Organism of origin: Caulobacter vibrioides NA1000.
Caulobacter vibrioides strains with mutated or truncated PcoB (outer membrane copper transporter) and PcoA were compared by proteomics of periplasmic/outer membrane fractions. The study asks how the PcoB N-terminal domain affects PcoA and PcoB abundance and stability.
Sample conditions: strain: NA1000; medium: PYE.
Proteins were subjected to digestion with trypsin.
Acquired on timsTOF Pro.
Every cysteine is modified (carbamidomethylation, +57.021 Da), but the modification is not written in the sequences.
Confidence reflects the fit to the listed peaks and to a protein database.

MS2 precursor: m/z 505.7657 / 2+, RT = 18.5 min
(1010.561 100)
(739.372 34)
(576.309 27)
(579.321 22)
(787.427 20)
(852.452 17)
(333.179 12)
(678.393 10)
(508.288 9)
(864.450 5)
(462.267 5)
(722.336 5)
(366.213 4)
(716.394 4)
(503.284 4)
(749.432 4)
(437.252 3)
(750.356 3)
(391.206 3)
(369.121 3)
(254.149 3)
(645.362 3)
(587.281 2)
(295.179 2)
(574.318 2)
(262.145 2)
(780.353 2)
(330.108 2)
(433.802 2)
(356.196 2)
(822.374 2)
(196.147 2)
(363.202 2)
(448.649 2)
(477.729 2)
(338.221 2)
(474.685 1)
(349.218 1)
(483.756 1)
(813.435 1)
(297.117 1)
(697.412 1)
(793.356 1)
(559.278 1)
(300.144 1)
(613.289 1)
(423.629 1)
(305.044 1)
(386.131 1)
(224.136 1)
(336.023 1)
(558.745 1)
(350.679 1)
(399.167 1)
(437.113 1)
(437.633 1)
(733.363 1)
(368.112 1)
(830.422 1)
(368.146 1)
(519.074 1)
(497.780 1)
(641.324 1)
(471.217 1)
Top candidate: GTIYNVTSR (confidence 99%)
PTMs: none
Molecular formula: C43H71N13O15
Monoisotopic mass: 1009.5193 Da
From protein: TonB-dependent receptor (CCNA_00185, A0A0H3C662)
Location: 249-257
Taxon: Caulobacter vibrioides
Measured neutral mass: 1009.517 Da
Residues whose order the peaks leave open: G1-T2, T7-R9
Fragment matches:
363.20  y3 +TSR
462.27  y4 +V
576.31  y5 +N
739.37  y6 +Y
852.45  y7 +I
559.28  y5-NH3
722.34  y6-NH3
254.15  b3-H2O